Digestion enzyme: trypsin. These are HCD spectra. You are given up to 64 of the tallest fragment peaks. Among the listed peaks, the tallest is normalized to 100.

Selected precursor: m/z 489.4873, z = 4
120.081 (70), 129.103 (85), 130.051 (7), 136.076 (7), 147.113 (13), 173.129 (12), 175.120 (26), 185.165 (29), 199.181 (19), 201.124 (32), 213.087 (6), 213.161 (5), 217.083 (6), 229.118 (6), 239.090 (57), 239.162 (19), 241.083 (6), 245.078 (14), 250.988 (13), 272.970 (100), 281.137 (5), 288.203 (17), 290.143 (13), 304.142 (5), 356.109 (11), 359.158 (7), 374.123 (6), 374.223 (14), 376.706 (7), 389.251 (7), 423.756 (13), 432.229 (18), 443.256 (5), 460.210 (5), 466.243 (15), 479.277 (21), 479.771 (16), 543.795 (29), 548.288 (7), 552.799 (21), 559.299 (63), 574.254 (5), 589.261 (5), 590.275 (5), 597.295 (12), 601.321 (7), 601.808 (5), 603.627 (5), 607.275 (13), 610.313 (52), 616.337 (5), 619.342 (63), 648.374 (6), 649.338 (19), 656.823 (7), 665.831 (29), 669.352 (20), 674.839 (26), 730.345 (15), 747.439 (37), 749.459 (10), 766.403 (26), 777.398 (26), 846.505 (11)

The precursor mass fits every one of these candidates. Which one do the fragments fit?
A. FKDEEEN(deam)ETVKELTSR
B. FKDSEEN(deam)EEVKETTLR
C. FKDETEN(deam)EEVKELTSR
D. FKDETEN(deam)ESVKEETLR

B
Matches among the b and y ions: 1 for A, 13 for B, 1 for C and 3 for D.

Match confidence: 0.99
Assignments: imm. F 120.081, y(5) 619.342, y(10)(2+) 610.313, y(6) 747.439, int EV-CO 201.124, y(11)-H2O(2+) 665.831, y(9)-H2O(2+) 543.795, y(1) 175.120, y(11)(2+) 674.839, y(9)(2+) 552.799, y(8)-H2O(2+) 479.277, y(2) 288.203, y(12)-H2O(2+) 730.345, int EN(deam) 245.078, y(6)(2+) 374.223, y(7)(2+) 423.756, b(5) 607.275, y(7) 846.505, int EEN(deam)-H2O 356.109, y(3) 389.251, int SE 217.083, int EEN(deam) 374.123, int EV 229.118, b(5)(2+) 304.142, b(5)-H2O 589.261